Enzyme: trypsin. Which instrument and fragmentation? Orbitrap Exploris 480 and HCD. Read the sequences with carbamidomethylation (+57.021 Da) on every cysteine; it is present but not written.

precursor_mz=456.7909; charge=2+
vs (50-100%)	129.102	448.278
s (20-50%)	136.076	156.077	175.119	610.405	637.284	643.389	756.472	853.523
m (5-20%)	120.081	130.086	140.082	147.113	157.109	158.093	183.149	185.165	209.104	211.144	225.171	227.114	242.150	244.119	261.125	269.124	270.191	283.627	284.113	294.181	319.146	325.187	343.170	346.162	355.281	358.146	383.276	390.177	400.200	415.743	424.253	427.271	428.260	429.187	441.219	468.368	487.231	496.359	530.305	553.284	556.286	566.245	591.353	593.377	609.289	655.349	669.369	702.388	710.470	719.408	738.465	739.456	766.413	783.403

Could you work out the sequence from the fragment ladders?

The neutral mass of the precursor (m/z 456.7909, 2+) is 911.567 Da.

From a start of water plus a proton (19.018), the y ions read from the C-terminal end:
y1 175.119: +156.101 = R
y 530.305: +355.186 = residues left unassigned
y 643.389: +113.084 = L/I
y 756.472: +113.083 = L/I
Spacing between the final y ion and MH+: 156.10 = R

b-ion ladder, read starting at the N-terminus, from a single proton (1.007):
b2 270.191: +269.184 = a mass that would fit L/I + R
b3 383.276: +113.085 = L/I
b4 496.359: +113.083 = L/I
b5 610.405: +114.046 = N
b6 738.465: +128.060 = Q
From the final b ion to the whole peptide (MH+ minus water): 156.10 = R

RIIINQR matches; calculated mass 911.566 Da. These steps cannot tell L from I.

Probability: 99%
Fragment ions: prec-17^2 at 448.28 | y1 at 175.12 | y6 at 756.47 | y5 at 643.39 | b5 at 610.41 | b3 at 383.28 | b4 at 496.36 | y1-18 at 157.11 | a6 at 710.47 | b6 at 738.47 | y4 at 530.31 | y1-17 at 158.09 | b5-17 at 593.38 | a4 at 468.37 | b2 at 270.19 | a3 at 355.28